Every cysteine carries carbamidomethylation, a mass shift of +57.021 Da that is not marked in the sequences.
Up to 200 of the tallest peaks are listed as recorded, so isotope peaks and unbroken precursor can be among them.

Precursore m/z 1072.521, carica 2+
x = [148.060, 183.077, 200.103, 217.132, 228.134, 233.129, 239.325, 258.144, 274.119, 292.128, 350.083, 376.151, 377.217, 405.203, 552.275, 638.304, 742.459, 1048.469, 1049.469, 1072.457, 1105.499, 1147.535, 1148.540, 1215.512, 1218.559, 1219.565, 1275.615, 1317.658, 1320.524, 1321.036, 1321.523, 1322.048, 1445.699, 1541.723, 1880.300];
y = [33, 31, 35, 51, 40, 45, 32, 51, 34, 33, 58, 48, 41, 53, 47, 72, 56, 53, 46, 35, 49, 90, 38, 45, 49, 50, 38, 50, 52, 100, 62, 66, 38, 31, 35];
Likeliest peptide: GLPFGCSKEEIVQFFSGLE, 0.90
Modifications: only the fixed ones | Molecular formula: C98H146N22O30S | Calculated mass: 2143.0296 Da | Bonds covered: 7 of 18 | Observed mass: 2143.027 Da | Residues the ladder does not order: G1-E10, S16-L18
Assigned peaks: y1 at 148.060; int(SGL) at 258.144; int(FSG-H2O) at 274.119; int(FSG) at 292.128; y4 at 405.203; y5 at 552.275; b10 at 1105.499; b11 at 1218.559; b11 iso1 at 1219.565; b12 at 1317.658; b13 at 1445.699

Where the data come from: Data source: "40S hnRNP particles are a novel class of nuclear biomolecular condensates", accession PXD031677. Taxonomy: Homo sapiens. Protease used: trypsin.